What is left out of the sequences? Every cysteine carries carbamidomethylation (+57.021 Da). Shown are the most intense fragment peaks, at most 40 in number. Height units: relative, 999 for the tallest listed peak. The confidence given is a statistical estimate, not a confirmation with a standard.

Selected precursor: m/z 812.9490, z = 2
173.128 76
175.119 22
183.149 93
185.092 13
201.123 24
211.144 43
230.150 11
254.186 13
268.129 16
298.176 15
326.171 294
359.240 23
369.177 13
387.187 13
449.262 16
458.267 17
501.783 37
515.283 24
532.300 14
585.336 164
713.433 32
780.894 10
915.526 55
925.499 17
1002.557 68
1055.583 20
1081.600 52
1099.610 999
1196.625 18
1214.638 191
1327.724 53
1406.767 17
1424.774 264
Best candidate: SIPLDPSTTKPELAR - very strong, 99%
Modified residues: none
Elemental formula: C71H121N19O24
Calculated mass: 1623.8832 Da
Error: +0.2 ppm
Explained intensity: 96%
Bond coverage: 10 of 14
Organism: Caenorhabditis elegans
Termini: one end was not made by the enzyme
Order taken from the database: S1-I2, P11-E12, L13-A14
Annotation: a(2) (173.128) | y(1) (175.119) | internal IP-CO (183.149) | internal PS (185.092) | b(2) (201.123) | internal IP (211.144) | internal TK (230.150) | b(3) (298.176) | internal PLD (326.171) | y(3) (359.240) | internal PSTT (387.187) | y(8)-H2O++ (449.262) | y(8)++ (458.267) | y(9)++ (501.783) | internal PSTTK (515.283) | y(5) (585.336) | y(6) (713.433) | y(8) (915.526) | y(9) (1002.557) | y(10)-H2O (1081.600) | y(10) (1099.610) | y(11)-H2O (1196.625) | y(11) (1214.638) | y(12) (1327.724) | y(13)-H2O (1406.767) | y(13) (1424.774)

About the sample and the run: Sample species: Caenorhabditis elegans. Sample conditions: strain: syp-4::ha(ie29); gfp::cosa-1(meIs8); genotype: HA-tagged SYP-4, GFP-tagged COSA-1; material: meiotic nuclei from germline; time: young adult (48 hours after L1); medium: peptone-enriched nematode growth medium with E. coli OP50; treatment: bait: anti-HA antibody (SYP-4::HA); extract: anti-HA immunoprecipitation, in-gel digestion. Protease: chymotrypsin.